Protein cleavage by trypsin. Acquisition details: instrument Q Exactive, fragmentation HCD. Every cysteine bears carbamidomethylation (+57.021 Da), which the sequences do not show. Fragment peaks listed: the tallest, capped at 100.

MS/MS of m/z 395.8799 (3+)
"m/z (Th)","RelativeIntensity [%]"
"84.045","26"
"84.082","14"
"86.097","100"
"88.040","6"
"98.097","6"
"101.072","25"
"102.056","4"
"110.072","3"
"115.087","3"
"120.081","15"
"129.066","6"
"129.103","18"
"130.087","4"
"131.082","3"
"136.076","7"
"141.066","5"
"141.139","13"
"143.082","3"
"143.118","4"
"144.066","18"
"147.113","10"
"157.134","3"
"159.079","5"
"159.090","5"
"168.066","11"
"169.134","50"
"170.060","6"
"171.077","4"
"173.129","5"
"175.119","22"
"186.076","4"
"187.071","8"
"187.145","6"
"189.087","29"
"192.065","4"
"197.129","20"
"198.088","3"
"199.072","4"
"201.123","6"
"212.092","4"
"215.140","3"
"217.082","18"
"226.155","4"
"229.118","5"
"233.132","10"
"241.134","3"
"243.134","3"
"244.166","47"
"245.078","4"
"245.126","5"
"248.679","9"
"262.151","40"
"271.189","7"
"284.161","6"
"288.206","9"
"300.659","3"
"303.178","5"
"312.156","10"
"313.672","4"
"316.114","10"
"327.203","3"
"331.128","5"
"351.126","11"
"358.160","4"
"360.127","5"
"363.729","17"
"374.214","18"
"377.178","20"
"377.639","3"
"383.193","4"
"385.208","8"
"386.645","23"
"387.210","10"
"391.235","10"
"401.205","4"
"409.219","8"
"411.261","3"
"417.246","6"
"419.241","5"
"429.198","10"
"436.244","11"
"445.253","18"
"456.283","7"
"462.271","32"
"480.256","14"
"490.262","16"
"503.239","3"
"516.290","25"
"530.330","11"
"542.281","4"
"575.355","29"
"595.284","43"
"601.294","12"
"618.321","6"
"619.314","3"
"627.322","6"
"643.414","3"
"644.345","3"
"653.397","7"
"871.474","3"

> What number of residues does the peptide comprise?
11 residues in total.

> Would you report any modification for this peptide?
No, there is none to report.

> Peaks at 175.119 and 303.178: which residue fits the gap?
The gap amounts to 128.059; the matching residue is glutamine (Q) at residue mass 128.059.

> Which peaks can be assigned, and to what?
* 175.119 = y1 +R
* 303.178 = y2 +Q
* 374.214 = y3 +A
* 445.253 = y4 +A
* 516.290 = y5 +A
* 644.345 = y6 +Q
* 187.071 = b2 +AD
* 316.114 = b3 +E
* 429.198 = b4 +L
* 542.281 = b5 +L
* 627.322 = y6-NH3
* 159.079 = a2
* 358.160 = DEL internal
* 84.045 = immonium E-H2O
* 86.097 = immonium L/I
* 88.040 = immonium D
* 101.072 = immonium Q
* 102.056 = immonium E

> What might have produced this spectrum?
1. ADELLQAAAQR - secure
Further peaks fit a co-eluting peptide: DTIAFPK [z=2] - y1 147.113, b2 217.082, y2 244.166, y3 391.235, b4 401.205, y4 462.271, y5 575.355